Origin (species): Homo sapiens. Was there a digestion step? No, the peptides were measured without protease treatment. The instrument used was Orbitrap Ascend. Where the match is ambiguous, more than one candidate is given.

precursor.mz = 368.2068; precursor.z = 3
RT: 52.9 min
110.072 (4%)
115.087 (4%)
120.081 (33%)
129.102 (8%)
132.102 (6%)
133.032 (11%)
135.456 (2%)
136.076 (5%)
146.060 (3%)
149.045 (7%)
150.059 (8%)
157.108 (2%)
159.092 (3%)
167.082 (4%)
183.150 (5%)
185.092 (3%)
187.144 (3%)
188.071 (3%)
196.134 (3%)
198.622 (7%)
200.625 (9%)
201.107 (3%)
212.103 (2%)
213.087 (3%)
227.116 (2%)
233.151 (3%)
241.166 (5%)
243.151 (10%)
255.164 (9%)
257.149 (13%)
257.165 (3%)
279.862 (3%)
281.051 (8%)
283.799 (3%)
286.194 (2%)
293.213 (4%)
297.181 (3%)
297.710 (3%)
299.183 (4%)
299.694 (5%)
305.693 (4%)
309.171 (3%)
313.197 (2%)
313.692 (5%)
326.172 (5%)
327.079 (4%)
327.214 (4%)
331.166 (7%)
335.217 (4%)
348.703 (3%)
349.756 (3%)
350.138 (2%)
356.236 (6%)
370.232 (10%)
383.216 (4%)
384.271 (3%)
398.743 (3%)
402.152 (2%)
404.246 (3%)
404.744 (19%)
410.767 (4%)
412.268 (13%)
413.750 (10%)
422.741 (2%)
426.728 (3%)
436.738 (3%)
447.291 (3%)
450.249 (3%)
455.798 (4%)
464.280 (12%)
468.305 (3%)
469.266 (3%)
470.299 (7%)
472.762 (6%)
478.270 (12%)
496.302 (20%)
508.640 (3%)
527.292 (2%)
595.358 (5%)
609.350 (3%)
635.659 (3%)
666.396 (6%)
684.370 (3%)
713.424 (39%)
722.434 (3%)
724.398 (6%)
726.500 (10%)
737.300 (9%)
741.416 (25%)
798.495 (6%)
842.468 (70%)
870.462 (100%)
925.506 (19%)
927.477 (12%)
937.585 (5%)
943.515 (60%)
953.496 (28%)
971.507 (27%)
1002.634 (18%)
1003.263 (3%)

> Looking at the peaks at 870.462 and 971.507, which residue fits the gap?
Gap 101.045: threonine (T), residue mass 101.048.

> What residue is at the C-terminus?
Leucine or isoleucine (L/I).

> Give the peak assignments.
132.102 y1 +L; 233.151 y2 +T; 200.625 b3^2 +RSR; 257.165 b4^2 +I; 305.693 b5^2 +P; 741.416 b6 +M; 870.462 b7 +E; 971.507 b8 +T; 227.116 b2-NH3; 383.216 b3-NH3; 496.302 b4-NH3; 297.181 b5-NH3^2; 724.398 b6-NH3; 426.728 b7-H2O^2; 953.496 b8-H2O; 713.424 a6; 842.468 a7; 943.515 a8

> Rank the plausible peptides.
{"RSRIPMETL": "almost certain"}

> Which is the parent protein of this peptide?
R3H domain-containing protein 4 (R3HDM4, Q96D70), residues 182 to 190.

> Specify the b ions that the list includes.
b3, b4, b5, b6, b7 and b8.

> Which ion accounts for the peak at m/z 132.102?
It is y1 at m/z 132.102: the last residue (L), charge 1+.

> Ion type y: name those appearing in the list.
y1 and y2.